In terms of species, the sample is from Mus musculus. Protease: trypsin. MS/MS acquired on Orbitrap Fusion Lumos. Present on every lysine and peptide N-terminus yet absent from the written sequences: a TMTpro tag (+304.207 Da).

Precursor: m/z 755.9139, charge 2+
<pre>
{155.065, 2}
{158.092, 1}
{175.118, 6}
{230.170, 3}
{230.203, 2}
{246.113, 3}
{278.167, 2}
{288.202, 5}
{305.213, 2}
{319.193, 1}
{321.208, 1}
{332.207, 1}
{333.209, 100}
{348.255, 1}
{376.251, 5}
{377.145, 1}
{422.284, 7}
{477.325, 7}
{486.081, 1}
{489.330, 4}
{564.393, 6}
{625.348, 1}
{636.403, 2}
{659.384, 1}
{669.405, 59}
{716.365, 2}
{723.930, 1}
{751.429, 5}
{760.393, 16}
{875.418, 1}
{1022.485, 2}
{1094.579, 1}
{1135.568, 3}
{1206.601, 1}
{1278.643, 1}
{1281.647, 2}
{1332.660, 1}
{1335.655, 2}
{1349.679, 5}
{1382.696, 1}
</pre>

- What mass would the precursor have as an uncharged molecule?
  Computed: 1509.813 Da. Method: (m/z − 1.00728) × 2.

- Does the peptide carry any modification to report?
  No.

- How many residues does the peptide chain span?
  A total of 10 residues.

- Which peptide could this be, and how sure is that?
  ALFDTQNELR
Estimated confidence: high

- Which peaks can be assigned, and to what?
  158.092 = y1-NH3, 175.118 = y1, 288.202 = y2, 305.213 = intact tag, 348.255 = a1, 376.251 = b1, 489.330 = b2, 636.403 = b3, 751.429 = b4, 760.393 = y6, 875.418 = y7, 1022.485 = y8, 1094.579 = b7, 1135.568 = y9, 1206.601 = b8-NH3